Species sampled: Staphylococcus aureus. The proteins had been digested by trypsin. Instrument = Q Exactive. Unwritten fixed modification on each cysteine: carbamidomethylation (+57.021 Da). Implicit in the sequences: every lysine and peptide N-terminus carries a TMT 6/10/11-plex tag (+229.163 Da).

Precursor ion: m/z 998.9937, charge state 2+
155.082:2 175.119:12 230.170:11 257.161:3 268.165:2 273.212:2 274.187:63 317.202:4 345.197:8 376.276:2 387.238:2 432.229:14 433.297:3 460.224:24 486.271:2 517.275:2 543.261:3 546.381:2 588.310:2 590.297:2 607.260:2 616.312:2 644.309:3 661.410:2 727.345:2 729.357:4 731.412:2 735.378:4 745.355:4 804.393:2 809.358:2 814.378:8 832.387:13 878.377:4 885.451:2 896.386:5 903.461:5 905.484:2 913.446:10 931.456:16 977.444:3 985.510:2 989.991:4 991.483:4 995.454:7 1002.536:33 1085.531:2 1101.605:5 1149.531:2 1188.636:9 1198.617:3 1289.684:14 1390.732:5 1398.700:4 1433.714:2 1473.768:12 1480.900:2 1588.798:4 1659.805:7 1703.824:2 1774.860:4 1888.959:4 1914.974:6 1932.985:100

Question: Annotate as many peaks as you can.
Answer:
- y1 +R, 175.119
- y2 +V, 274.187
- y5 +AGD, 517.275
- y6 +A, 588.310
- y7 +F, 735.378
- y9 +GI, 905.484
- y10 +P, 1002.536
- y11 +V, 1101.605
- y12 +S, 1188.636
- y13 +T, 1289.684
- y14 +T, 1390.732
- b1 +D, 345.197
- b2 +D, 460.224
- b3 +M[+15.9949], 607.260
- b5 +TT, 809.358
- b6 +S, 896.386
- b7 +V, 995.454
- b9 +PG, 1149.531
- y2-NH3, 257.161
- y10-NH3, 985.510
- y15-CH4SO, 1473.768
- y16-CH4SO, 1588.798
- b3-CH4SO, 543.261
- b4-CH4SO, 644.309
- b5-CH4SO, 745.355
- b6-CH4SO, 832.387
- b6-H2O, 878.377
- b7-CH4SO, 931.456
- b7-H2O, 977.444
- b9-CH4SO, 1085.531
- b10-CH4SO, 1198.617
- b15-CH4SO, 1659.805
- a1, 317.202
- a2, 432.229
- prec-H2O++, 989.991
- int PG, 155.082
- int PGI, 268.165
- int PGIFA, 486.271
- intact tag, 230.170

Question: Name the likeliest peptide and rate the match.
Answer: DDM[+15.9949]TTSVPGIFAAGDVR, confident, 99%

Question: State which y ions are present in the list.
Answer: y1, y2, y5, y6, y7, y9, y10, y11, y12, y13 and y14.

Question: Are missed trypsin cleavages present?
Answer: None.

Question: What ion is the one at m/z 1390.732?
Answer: m/z 1390.732 represents y14, namely the last 14 residues (TTSVPGIFAAGDVR), charge 1+.